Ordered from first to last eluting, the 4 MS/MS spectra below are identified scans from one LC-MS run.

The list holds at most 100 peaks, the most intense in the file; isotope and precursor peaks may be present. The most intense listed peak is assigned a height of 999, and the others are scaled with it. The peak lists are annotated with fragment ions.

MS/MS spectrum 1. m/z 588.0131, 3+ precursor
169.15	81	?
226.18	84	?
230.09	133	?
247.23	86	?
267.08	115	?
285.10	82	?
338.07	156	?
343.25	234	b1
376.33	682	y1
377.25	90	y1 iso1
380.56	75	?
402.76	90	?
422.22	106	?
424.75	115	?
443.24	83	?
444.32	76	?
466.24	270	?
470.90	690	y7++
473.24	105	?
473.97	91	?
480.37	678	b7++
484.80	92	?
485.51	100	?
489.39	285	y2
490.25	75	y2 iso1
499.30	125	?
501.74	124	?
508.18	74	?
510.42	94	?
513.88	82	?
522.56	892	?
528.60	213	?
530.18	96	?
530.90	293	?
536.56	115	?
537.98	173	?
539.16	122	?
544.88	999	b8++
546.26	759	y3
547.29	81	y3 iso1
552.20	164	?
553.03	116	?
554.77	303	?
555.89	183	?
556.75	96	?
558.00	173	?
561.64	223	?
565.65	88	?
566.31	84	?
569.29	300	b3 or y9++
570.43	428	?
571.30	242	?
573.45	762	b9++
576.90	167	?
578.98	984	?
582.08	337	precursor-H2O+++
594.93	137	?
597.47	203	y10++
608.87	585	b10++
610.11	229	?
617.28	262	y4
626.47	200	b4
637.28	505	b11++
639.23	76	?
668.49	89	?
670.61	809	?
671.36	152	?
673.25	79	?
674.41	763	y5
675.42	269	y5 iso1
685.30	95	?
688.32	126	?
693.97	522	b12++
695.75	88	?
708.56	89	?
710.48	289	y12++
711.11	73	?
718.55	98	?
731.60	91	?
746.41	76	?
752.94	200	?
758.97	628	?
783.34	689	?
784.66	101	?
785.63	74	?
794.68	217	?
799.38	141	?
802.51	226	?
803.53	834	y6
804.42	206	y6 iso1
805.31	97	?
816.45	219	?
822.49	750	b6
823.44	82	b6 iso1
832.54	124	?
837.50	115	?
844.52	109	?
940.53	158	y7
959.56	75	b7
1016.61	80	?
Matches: {"[+229.1629]-LPEGPVHEGAGLK[+229.1629]": "99%"}
Bond coverage: 10 of 12
Precursor neutral mass: 1761.017 Da

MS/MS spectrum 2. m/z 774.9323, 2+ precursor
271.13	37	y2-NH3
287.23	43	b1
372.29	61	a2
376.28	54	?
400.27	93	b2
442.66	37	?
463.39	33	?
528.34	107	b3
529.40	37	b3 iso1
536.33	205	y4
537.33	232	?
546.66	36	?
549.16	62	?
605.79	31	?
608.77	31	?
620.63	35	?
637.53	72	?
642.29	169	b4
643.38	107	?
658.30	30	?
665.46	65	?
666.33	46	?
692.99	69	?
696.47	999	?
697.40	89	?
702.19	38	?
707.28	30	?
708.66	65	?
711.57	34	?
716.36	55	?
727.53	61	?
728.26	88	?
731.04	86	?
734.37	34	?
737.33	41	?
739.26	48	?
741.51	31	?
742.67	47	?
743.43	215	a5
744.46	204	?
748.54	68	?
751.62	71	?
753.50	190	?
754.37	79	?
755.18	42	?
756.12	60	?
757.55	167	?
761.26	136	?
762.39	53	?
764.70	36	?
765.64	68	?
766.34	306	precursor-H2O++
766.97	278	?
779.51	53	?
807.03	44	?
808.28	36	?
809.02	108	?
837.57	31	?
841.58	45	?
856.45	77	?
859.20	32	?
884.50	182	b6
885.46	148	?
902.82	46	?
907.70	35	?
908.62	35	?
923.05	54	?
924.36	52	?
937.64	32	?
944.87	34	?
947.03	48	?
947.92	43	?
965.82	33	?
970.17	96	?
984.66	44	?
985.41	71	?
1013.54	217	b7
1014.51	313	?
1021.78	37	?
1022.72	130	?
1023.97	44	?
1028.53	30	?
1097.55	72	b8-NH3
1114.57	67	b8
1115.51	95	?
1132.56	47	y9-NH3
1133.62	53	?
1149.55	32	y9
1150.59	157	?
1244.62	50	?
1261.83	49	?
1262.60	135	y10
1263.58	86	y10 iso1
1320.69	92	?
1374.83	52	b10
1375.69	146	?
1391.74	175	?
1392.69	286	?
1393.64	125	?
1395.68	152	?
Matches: {"[+229.1629]-GIQNEIETFLR": "99%"}
Bond coverage: 8 of 10
Precursor neutral mass: 1547.850 Da

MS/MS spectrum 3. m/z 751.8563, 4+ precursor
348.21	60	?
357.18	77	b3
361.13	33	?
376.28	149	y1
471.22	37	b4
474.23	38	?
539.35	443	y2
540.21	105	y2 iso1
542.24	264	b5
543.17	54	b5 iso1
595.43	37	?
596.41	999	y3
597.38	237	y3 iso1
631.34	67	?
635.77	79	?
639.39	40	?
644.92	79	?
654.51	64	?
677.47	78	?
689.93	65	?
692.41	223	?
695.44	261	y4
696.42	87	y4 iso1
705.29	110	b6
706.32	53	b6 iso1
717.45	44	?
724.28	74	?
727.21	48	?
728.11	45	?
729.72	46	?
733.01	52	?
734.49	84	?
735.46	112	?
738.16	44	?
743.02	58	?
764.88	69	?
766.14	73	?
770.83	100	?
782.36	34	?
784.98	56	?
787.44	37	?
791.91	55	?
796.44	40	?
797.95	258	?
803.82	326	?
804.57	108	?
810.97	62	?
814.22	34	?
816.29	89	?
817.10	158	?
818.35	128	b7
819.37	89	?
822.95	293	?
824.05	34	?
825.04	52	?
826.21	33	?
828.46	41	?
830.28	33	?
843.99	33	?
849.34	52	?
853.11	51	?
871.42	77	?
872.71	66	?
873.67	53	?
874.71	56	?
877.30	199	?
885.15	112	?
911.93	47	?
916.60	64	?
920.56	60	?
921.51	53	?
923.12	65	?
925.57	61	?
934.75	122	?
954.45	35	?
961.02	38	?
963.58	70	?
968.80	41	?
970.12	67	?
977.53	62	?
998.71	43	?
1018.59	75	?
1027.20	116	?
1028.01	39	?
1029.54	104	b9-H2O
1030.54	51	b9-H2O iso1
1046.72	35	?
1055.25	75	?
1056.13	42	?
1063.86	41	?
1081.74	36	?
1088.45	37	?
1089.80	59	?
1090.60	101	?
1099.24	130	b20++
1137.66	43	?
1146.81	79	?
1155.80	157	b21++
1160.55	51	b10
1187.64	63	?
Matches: {"[+42.0106]-AGWNAYIDNLM[+15.9949]ADGTC[+57.0215]QDAAIVGYK[+229.1629]": "99%"}
Bond coverage: 11 of 24
Precursor neutral mass: 3003.396 Da

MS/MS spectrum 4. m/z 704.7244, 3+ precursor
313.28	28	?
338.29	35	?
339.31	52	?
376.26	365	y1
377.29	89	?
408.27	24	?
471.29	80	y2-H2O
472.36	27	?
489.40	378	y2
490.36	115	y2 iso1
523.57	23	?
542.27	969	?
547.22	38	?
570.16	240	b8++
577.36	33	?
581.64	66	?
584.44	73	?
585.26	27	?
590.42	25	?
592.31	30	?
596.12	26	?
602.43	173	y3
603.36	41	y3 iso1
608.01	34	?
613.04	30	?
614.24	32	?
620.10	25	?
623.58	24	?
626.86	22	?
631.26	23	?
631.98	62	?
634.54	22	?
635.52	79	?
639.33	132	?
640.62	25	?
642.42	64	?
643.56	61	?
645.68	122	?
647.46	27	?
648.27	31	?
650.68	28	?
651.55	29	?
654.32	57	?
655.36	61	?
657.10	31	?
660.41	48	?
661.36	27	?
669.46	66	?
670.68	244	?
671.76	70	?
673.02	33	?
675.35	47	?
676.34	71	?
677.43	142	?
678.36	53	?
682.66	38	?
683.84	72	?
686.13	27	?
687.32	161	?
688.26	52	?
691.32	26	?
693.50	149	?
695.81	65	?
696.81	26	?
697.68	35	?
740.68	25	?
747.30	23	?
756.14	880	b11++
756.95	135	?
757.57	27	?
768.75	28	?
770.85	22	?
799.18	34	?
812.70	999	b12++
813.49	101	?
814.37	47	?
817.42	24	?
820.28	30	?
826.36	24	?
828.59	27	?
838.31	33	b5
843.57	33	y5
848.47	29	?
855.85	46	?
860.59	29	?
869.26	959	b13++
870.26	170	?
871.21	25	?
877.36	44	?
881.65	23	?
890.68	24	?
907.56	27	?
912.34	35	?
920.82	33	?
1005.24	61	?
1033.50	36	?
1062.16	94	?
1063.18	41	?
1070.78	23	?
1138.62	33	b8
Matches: {"[+229.1629]-FM[+15.9949]QDASNVMQLLLK[+229.1629]": "85%"}
Bond coverage: 6 of 13
Precursor neutral mass: 2111.151 Da

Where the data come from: The sample material stems from Homo sapiens. The peptides result from digestion with trypsin. Run on Orbitrap Fusion Lumos, fragmented with CID. MS2 resolution: low (0.5 m/z tolerance).